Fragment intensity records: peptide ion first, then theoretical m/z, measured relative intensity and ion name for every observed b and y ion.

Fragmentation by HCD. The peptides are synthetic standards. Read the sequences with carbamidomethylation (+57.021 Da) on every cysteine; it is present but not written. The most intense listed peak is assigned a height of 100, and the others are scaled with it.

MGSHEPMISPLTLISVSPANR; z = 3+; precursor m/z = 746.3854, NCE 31
1. 175.1190 5 (y1)
2. 229.1295 2 (y4^2)
3. 289.1619 1 (y2)
4. 360.1990 1 (y3)
5. 385.6516 1 (b7^2)
6. 413.1602 3 (b4)
7. 422.2378 1 (y8^2)
8. 442.1937 1 (b8^2)
9. 457.2518 35 (y4)
10. 485.7097 3 (b9^2)
11. 534.2361 13 (b10^2)
12. 542.2028 21 (b5)
13. 544.2838 48 (y5)
14. 590.7781 4 (b11^2)
15. 639.2555 2 (b6)
16. 641.3019 14 (b12^2)
17. 643.3522 37 (y6)
18. 697.8440 2 (b13^2)
19. 730.3842 100 (y7)
20. 770.2960 7 (b7)
21. 797.9020 1 (b15^2)
22. 843.4683 45 (y8)
23. 883.3801 22 (b8)
24. 956.5524 11 (y9)
25. 970.4121 36 (b9)
26. 1057.6000 10 (y10)
27. 1067.4648 1 (b10)
28. 1170.6841 1 (y11)
29. 1180.5490 5 (b11)
30. 1267.7368 1 (y12)
31. 1281.5966 5 (b12)
32. 1394.6807 4 (b13)
33. 1507.7648 1 (b14)

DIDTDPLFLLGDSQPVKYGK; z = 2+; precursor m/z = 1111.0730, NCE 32
1. 147.1128 7 (y1)
2. 204.1343 28 (y2)
3. 229.1183 50 (b2)
4. 344.1452 32 (b3)
5. 367.1976 44 (y3)
6. 445.1929 12 (b4)
7. 495.2926 41 (y4)
8. 560.2198 24 (b5)
9. 657.2726 20 (b6)
10. 691.4138 100 (y6)
11. 726.3983 6 (y13^2)
12. 770.3567 14 (b7)
13. 831.4667 38 (y15^2)
14. 906.5043 39 (y8)
15. 917.4251 28 (b8)
16. 939.5040 6 (y17^2)
17. 1021.5313 14 (y9)
18. 1030.5092 24 (b9)
19. 1078.5527 87 (y10)
20. 1143.5933 9 (b10)
21. 1191.6368 58 (y11)
22. 1304.7208 48 (y12)
23. 1451.7893 32 (y13)
24. 1564.8734 9 (y14)
25. 1661.9261 30 (y15)

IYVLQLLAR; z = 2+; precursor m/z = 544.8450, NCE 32
1. 175.1190 6 (y1)
2. 246.1561 7 (y2)
3. 277.1547 62 (b2)
4. 300.6950 1 (y5^2)
5. 357.2371 2 (y6^2)
6. 359.2401 8 (y3)
7. 376.2231 16 (b3)
8. 406.7713 1 (y7^2)
9. 472.3242 15 (y4)
10. 488.3029 1 (y8^2)
11. 489.3072 1 (b4)
12. 600.3828 37 (y5)
13. 617.3657 1 (b5)
14. 713.4669 68 (y6)
15. 730.4498 1 (b6)
16. 812.5353 100 (y7)
17. 975.5986 26 (y8)

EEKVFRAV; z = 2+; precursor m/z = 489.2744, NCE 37
1. 118.0863 3 (y1)
2. 189.1234 2 (y2)
3. 259.0925 2 (b2)
4. 345.2245 13 (y3)
5. 360.2318 7 (y6^2)
6. 387.1874 1 (b3)
7. 395.2163 2 (b6^2)
8. 424.7531 1 (y7^2)
9. 430.7349 7 (b7^2)
10. 486.2558 2 (b4)
11. 492.2929 100 (y4)
12. 591.3613 96 (y5)
13. 719.4563 35 (y6)
14. 848.4988 3 (y7)
15. 860.4625 1 (b7)

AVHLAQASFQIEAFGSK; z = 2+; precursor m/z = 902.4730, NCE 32
1. 147.1128 13 (y1)
2. 291.1663 13 (y3)
3. 308.1717 100 (b3)
4. 421.2558 36 (b4)
5. 492.2929 22 (b5)
6. 509.2718 17 (y5)
7. 638.3144 14 (y6)
8. 817.4203 12 (y15^2)
9. 1113.5575 18 (y10)
10. 1184.5946 17 (y11)
11. 1312.6532 12 (y12)
12. 1383.6903 42 (y13)

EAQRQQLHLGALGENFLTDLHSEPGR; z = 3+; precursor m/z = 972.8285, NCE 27
1. 175.1190 53 (y1)
2. 329.1932 27 (y3)
3. 398.2090 20 (y7^2)
4. 496.2570 45 (b8^2)
5. 545.2678 41 (y5)
6. 552.7991 35 (b9^2)
7. 581.3098 31 (b10^2)
8. 616.8284 100 (b11^2)
9. 673.3704 65 (b12^2)
10. 682.3267 41 (y6)
11. 701.8811 33 (b13^2)
12. 741.3638 30 (b6)
13. 766.4024 37 (b14^2)
14. 795.4108 45 (y7)
15. 823.4239 48 (b15^2)
16. 854.4479 57 (b7)
17. 896.9581 73 (b16^2)
18. 910.4377 52 (y8)
19. 991.5068 26 (b8)
20. 1011.4854 44 (y9)
21. 1061.5375 59 (b19^2)
22. 1104.5908 22 (b9)
23. 1124.5695 82 (y10)
24. 1271.6378 22 (y11)
25. 1294.6462 35 (b23^2)
26. 1294.6700 35 (y23^2)
27. 1684.8290 21 (y15)

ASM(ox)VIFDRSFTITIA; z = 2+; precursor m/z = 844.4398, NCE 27
1. 203.1390 38 (y2)
2. 304.1867 28 (y3)
3. 306.1118 58 (b3)
4. 405.1802 68 (b4)
5. 417.2708 12 (y4)
6. 518.2643 52 (b5)
7. 636.3081 62 (b11^2)
8. 743.3740 90 (b13^2)
9. 1023.5469 20 (y9)
10. 1170.5612 100 (b10)
11. 1271.6089 64 (b11)
12. 1283.6995 25 (y11)
13. 1384.6930 73 (b12)
14. 1485.7406 40 (b13)

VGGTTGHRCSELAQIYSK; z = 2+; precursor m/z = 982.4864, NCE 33
1. 147.1128 7 (y1)
2. 234.1448 25 (y2)
3. 397.2082 47 (y3)
4. 510.2922 23 (y4)
5. 571.7540 18 (b11^2)
6. 628.2960 25 (b12^2)
7. 638.3508 6 (y5)
8. 663.8146 36 (b13^2)
9. 727.8439 100 (b14^2)
10. 784.3859 31 (b15^2)
11. 865.9176 16 (b16^2)
12. 909.4336 5 (b17^2)
13. 1142.5007 7 (b11)
14. 1255.5848 7 (b12)
15. 1326.6219 20 (b13)
16. 1454.6805 7 (b14)
17. 1567.7645 4 (b15)

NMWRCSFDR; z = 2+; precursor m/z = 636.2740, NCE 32
1. 175.1190 100 (y1)
2. 246.0907 8 (b2)
3. 432.1700 4 (b3)
4. 513.7324 4 (y7^2)
5. 524.2463 9 (y4)
6. 579.2526 3 (y8^2)
7. 588.2711 7 (b4)
8. 684.2770 13 (y5)
9. 1026.4574 4 (y7)
10. 1097.4292 55 (b8)

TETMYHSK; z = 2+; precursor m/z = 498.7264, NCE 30
1. 147.1128 6 (y1)
2. 231.0975 56 (b2)
3. 234.1448 16 (y2)
4. 332.1452 10 (b3)
5. 333.1574 1 (y5^2)
6. 371.2037 26 (y3)
7. 383.6812 6 (y6^2)
8. 448.2025 3 (y7^2)
9. 534.2671 26 (y4)
10. 626.2490 1 (b5)
11. 665.3076 22 (y5)
12. 763.3079 1 (b6)
13. 766.3552 100 (y6)
14. 895.3978 9 (y7)

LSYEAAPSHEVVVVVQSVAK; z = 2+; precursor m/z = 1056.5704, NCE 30
1. 147.1128 17 (y1)
2. 201.1234 7 (b2)
3. 218.1499 37 (y2)
4. 317.2183 15 (y3)
5. 404.2504 34 (y4)
6. 493.2293 14 (b4)
7. 532.3090 22 (y5)
8. 564.2664 10 (b5)
9. 631.3774 32 (y6)
10. 635.3035 25 (b6)
11. 642.3170 18 (b12^2)
12. 647.3799 14 (y12^2)
13. 691.8512 31 (b13^2)
14. 730.4457 24 (y7)
15. 739.4223 58 (y14^2)
16. 741.3854 14 (b14^2)
17. 774.9409 30 (y15^2)
18. 810.4594 10 (y16^2)
19. 829.5142 23 (y8)
20. 874.9807 9 (y17^2)
21. 928.5826 15 (y9)
22. 1027.6510 12 (y10)
23. 1085.4899 12 (b10)
24. 1156.6936 16 (y11)
25. 1184.5582 17 (b11)
26. 1283.6266 26 (b12)
27. 1293.7526 7 (y12)
28. 1380.7845 6 (y13)
29. 1382.6951 33 (b13)
30. 1477.8373 100 (y14)
31. 1481.7634 27 (b14)
32. 1548.8744 12 (y15)
33. 1580.8319 13 (b15)
34. 1619.9115 7 (y16)

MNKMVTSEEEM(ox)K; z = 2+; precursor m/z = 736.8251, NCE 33
1. 147.1128 18 (y1)
2. 246.0907 40 (b2)
3. 294.1482 44 (y2)
4. 374.1856 42 (b3)
5. 505.2261 87 (b4)
6. 552.2334 14 (y4)
7. 604.2946 40 (b5)
8. 614.2834 51 (y10^2)
9. 671.3049 23 (y11^2)
10. 681.2760 12 (y5)
11. 705.3422 35 (b6)
12. 768.3080 39 (y6)
13. 869.3557 94 (y7)
14. 968.4241 94 (y8)
15. 1050.4595 7 (b9)
16. 1099.4646 100 (y9)
17. 1227.5596 17 (y10)